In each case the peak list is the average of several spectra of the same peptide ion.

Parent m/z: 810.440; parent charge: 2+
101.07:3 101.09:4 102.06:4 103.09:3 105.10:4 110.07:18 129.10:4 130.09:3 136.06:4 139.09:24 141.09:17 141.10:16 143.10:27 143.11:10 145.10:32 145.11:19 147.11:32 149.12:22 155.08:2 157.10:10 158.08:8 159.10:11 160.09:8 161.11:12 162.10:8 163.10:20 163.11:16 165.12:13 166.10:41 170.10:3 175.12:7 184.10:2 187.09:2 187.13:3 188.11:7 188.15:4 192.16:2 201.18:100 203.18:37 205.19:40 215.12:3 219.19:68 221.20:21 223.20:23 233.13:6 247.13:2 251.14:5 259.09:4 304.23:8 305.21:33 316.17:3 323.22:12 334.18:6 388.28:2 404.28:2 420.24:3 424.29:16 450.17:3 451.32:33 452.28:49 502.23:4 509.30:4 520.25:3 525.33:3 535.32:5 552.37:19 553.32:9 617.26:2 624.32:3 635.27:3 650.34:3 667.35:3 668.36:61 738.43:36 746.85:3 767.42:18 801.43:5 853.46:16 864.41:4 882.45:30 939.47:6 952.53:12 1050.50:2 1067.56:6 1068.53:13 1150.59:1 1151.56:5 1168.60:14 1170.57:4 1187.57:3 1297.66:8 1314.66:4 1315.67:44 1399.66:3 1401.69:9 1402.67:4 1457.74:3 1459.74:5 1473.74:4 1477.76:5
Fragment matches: 102.06 is imm(E); 305.21 is whole tag; 424.29 is a(1); 451.32 is y(1); 452.28 is b(1); 525.33 is a(2); 535.32 is b(2)-H2O; 552.37 is y(2); 650.34 is b(3)-H2O; 668.36 is b(3); 738.43 is y(4); 767.42 is b(4); 801.43 is parent-H2O^2; 853.46 is y(5); 882.45 is b(5); 939.47 is b(6); 952.53 is y(6); 1050.50 is b(7)-H2O; 1067.56 is y(7); 1068.53 is b(7); 1150.59 is y(8)-H2O; 1151.56 is b(8)-H2O; 1168.60 is y(8)
Potential peptides:
#1 [+304.2054]-FTDVN[+0.9840]GETK[+304.2054] (high, 99%)
Elemental formula: C57[13C]14H114N16[15N]2O24; Monoisotopic mass: 1618.8664 Da; Backbone bonds with an ion: 8 of 8; Organism: Escherichia coli; Stretches of unproven order: none

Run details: The sample material stems from Escherichia coli. Fragmented using HCD.